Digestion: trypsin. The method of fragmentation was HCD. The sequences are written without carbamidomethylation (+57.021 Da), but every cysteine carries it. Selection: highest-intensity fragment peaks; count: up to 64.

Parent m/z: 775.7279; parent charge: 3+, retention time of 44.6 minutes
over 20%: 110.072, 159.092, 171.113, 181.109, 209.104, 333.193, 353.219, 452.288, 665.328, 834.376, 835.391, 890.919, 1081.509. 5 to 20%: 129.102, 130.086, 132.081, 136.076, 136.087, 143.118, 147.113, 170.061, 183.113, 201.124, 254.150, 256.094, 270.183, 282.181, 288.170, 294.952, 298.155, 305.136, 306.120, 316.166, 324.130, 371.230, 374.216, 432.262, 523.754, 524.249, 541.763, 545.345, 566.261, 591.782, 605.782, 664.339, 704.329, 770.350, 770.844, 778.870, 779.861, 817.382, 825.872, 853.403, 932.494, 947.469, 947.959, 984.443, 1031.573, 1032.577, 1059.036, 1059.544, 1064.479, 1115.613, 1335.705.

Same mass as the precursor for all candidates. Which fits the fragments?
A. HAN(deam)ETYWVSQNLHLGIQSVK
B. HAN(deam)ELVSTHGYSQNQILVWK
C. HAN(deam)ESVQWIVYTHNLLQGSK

B
The b and y ion matches total 4 for A, 18 for B and 4 for C.

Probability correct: 0.99
Labelled peaks: b(19)-NH3++ (1081.509) | imm. H (110.072) | b(2) (209.104) | y(2) (333.193) | b(15)++ (834.376) | a(2) (181.109) | imm. W (159.092) | b(8)-H2O (835.391) | b(16)++ (890.919) | b(6) (665.328) | y(4) (545.345) | b(10)++ (524.249) | y(11) (1335.705) | y(1) (147.113) | y(3) (432.262) | y(9) (1115.613) | b(5) (566.261) | y(2)-NH3 (316.166) | b(15)-NH3++ (825.872) | y(1)-H2O (129.102) | y(1)-NH3 (130.086) | b(8) (853.403) | b(11)++ (605.782) | b(3) (324.130) | b(17)++ (947.469) | b(14)++ (770.350) | b(3)-H2O (306.120) | imm. Y (136.076) | y(18)++ (1059.036) | b(13)-H2O++ (704.329)